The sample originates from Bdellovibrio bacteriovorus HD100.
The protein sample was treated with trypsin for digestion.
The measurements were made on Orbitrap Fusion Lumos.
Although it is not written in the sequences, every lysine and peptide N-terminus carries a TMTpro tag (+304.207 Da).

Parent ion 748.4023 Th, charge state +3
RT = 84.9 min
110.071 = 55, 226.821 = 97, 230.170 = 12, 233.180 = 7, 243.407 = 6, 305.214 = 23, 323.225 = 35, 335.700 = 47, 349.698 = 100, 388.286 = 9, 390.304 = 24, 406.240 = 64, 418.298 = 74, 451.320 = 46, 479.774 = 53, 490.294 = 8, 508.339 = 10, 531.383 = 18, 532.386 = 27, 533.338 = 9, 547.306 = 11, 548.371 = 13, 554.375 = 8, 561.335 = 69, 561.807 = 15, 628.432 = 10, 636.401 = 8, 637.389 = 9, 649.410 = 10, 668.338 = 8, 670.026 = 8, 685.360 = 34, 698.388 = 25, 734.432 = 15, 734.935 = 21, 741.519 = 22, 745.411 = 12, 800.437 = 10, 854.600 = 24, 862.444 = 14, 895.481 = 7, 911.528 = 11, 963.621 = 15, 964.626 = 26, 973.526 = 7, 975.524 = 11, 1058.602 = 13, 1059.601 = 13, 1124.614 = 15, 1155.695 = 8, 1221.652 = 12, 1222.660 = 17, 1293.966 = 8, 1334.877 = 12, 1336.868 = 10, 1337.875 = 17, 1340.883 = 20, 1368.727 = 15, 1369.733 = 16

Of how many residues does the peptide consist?
16 residues long.

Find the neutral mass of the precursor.
(m/z − 1.00728) × 3 = 2242.185 Da.

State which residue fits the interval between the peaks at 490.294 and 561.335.
Gap 71.041: alanine (A), residue mass 71.037.

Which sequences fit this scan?
ANAHIFYFLLPTM(+15.99)QTR
Reliability: confident
Alternative assignments: none

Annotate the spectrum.
immonium H (110.071); whole tag (305.214); b_4²⁺ (349.698); b_5²⁺ (406.240); b_6²⁺ (479.774); b_2 (490.294); a_3 (533.338); b_3 (561.335); y_9²⁺ (561.807); y_6-CH4SO (685.360); b_4 (698.388); y_7 (862.444); y_8-CH4SO (911.528); y_8 (975.524); y_9-CH4SO (1058.602); y_9-CH4SO isotope (1059.601); y_10-CH4SO (1221.652); y_10-CH4SO isotope (1222.660); y_11-CH4SO (1368.727); y_11-CH4SO isotope (1369.733)

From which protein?
Lipopolysaccharide biosynthesis protein (rffA, Q6MLY2), residues 288 to 303.

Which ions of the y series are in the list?
y7, y8 and y9.

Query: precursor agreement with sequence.
Calc. m/z 748.4037, error -1.9 ppm.